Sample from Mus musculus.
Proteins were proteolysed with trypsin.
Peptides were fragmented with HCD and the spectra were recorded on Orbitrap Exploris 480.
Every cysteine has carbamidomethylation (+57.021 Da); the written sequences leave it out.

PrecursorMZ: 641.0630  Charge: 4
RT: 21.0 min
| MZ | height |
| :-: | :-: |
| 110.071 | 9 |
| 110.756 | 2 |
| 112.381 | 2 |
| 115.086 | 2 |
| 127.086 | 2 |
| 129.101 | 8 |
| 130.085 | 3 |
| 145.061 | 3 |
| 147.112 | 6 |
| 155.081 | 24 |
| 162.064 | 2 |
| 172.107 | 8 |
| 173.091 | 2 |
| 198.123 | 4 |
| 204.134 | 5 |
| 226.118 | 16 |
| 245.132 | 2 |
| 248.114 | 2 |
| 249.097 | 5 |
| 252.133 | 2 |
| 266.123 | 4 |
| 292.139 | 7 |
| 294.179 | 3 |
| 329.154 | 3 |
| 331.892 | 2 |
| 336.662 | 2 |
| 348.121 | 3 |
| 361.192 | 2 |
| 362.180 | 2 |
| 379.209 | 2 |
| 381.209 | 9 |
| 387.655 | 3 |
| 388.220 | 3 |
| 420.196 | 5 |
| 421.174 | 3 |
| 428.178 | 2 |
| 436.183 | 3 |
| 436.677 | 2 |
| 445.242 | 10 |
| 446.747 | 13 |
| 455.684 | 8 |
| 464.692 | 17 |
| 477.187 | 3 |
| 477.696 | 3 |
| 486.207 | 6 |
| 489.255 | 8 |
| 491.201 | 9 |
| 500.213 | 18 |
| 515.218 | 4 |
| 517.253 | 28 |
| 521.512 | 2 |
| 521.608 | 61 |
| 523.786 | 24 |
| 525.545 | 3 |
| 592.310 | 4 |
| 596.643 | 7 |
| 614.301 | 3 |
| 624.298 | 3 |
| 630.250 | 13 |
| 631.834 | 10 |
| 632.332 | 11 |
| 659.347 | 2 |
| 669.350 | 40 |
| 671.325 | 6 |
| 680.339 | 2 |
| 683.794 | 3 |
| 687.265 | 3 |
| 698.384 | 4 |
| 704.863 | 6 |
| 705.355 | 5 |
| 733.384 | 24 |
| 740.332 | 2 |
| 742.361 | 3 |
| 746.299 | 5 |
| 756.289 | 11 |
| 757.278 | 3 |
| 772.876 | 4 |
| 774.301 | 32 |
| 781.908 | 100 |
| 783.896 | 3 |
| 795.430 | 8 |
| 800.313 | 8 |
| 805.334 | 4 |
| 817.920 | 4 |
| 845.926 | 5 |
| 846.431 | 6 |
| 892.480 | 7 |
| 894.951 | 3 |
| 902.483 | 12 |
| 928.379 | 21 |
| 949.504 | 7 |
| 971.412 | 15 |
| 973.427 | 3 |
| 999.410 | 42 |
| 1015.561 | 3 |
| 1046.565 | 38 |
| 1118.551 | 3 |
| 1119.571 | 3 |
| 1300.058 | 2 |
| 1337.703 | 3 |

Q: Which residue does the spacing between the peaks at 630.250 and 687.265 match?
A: Measured gap 57.015 versus residue mass 57.021: a match to glycine (G).

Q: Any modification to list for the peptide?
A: Yes, the peptide has deamidation on N6.

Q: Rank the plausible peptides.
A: GDRGEN[+0.9840]GSPGAPGAPGHPGPPGPVGPSGK [0.99]

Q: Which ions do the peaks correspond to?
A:
y1	147.112
y2	204.134
y4	388.220
y5	445.242
y8	698.384
y9	795.430
y10	892.480
y10++	446.747
y11	949.504
y12	1046.565
y12++	523.786
y13++	592.310
y15	1337.703
y15++	669.350
y16++	704.863
y17++	733.384
y17+++	489.255
y18++	781.908
y18+++	521.608
y20++	845.926
y21+++	596.643
b3	329.154
b5	515.218
b6	630.250
b7	687.265
b8	774.301
b8++	387.655
b9++	436.183
b10	928.379
b10++	464.692
b11	999.410
b11++	500.213
y1-H2O	129.101
y1-NH3	130.085
b8-H2O	756.289
b8-NH3	757.278
b10-H2O++	455.684
b11-H2O++	491.201
a2	145.061
a11	971.412
internal PG-CO	127.086
internal PG	155.081
internal PGA	226.118
internal PGP	252.133
internal PGH	292.139
internal PGAPGH	517.253
imm(H)	110.071
y20++ iso1	846.431

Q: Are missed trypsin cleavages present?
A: After R3; 1 in total.

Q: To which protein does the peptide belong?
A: Collagen alpha-1(III) chain (Col3a1, P08121), residues 1031 to 1059.

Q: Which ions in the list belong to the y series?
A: y1, y2, y4, y5, y8, y9, y10, y11, y12, y13, y15, y16, y17, y18, y20 and y21.